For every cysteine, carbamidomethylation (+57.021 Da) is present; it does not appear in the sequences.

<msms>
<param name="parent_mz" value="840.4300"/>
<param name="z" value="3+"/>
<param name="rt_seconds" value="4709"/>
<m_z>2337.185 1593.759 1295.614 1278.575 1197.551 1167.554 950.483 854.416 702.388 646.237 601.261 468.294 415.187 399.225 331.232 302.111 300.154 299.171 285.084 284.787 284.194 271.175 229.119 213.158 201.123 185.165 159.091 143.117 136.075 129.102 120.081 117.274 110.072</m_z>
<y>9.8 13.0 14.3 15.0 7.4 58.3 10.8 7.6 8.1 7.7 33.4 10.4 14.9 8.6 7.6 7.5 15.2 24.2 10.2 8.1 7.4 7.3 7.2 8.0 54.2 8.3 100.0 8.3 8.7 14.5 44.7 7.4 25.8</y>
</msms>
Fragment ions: y3 +LAK 331.232; y4 +H 468.294; y6 +AY 702.388; y10 1167.554; y11 +Q 1295.614; y15 1593.759; b2 +DL 229.119; b5 +WDA 601.261; y1-H2O 129.102; y11-NH3 1278.575; a2 201.123; internal IV-CO 185.165; internal IV 213.158; internal AIV 284.194; internal GIQ 299.171; internal DAI 300.154; internal WD 302.111; imm(H) 110.072; imm(F) 120.081; imm(Y) 136.075; imm(W) 159.091
Sequences that fit: {"DLWDAIVIGAGIQGCFTAYHLAK": "good"}
Mods: only the fixed ones; Precursor mass error: +0.1 ppm; Share of listed intensity explained: 82%; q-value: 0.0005; Species: Homo sapiens; Order not fixed by the main ion series: D1-L2, W3-A5, I6-I8, G9-I12, G14-T17, A18-Y19, L21-K23

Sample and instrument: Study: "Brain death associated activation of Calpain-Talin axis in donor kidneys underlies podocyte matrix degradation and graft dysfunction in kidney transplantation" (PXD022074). The specimen is from Homo sapiens. Sample details: run type: fraction series; material: kidney cortex biopsy, pooled; fraction: gel slice 15. Proteolysis: trypsin. The instrument in this experiment was Q Exactive HF.